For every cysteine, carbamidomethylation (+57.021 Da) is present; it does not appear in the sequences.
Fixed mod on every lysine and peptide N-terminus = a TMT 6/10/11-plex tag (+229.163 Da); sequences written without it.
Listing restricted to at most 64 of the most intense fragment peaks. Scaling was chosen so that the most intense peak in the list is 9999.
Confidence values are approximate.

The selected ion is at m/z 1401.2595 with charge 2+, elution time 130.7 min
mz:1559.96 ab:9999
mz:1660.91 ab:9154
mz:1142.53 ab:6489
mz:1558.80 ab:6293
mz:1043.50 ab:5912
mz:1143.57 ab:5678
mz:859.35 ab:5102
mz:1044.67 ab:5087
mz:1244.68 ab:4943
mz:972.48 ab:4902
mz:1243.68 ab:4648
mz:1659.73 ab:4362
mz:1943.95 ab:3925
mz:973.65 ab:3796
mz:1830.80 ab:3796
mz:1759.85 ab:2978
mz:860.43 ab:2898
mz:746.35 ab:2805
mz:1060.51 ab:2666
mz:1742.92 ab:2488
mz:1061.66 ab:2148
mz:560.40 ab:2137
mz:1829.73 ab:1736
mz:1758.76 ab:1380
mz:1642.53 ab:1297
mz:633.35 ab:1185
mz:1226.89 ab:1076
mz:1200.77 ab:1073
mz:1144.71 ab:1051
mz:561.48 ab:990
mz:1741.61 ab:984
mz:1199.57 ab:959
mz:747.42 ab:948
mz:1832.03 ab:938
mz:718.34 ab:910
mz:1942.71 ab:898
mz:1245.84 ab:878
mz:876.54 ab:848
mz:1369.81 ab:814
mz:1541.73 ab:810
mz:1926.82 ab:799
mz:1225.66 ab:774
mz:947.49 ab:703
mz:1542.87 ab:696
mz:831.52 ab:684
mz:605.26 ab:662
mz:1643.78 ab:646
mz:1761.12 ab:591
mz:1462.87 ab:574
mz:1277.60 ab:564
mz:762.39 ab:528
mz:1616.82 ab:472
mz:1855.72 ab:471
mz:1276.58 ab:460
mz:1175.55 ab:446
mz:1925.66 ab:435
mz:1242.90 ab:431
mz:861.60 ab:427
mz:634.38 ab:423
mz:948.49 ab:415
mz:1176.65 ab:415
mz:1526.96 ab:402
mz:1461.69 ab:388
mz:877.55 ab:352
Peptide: ENCLILAVTPANTDLANSDALK
Estimated confidence: firm, 99%
Chemical formula: C115[13C]8H207N29[15N]2O40S; Calculated monoisotopic mass: 2800.5046 Da; Protein match: Dynamin-3 (Dnm3, Q8BZ98); Position in protein: 167-188; Precursor neutral mass: 2800.504 Da
Annotated peaks: 560.40 (y(3)), 561.48 (y(3) M+1), 605.26 (a(3)), 633.35 (b(3)), 634.38 (b(3) M+1), 718.34 (a(4)), 746.35 (b(4)), 747.42 (b(4) M+1), 762.39 (y(5)), 831.52 (a(5)), 859.35 (b(5)), 860.43 (b(5) M+1), 876.54 (y(6)), 877.55 (y(6) M+1), 947.49 (y(7)), 948.49 (y(7) M+1), 972.48 (b(6)), 973.65 (b(6) M+1), 1043.50 (b(7)), 1060.51 (y(8)), 1061.66 (y(8) M+1), 1142.53 (b(8)), 1143.57 (b(8) M+1), 1175.55 (y(9)), 1176.65 (y(9) M+1), 1225.66 (b(9)-H2O), 1243.68 (b(9)), 1276.58 (y(10)), 1461.69 (y(12)), 1541.73 (y(13)-NH3), 1542.87 (y(13)-NH3 M+1), 1558.80 (y(13)), 1659.73 (y(14)), 1758.76 (y(15)), 1829.73 (y(16)), 1942.71 (y(17))

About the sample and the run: Species: Mus musculus. For digestion, trypsin was used. Acquisition details: instrument Orbitrap Eclipse, fragmentation CID. Fragments were measured at unit resolution, so match them within 0.5 m/z.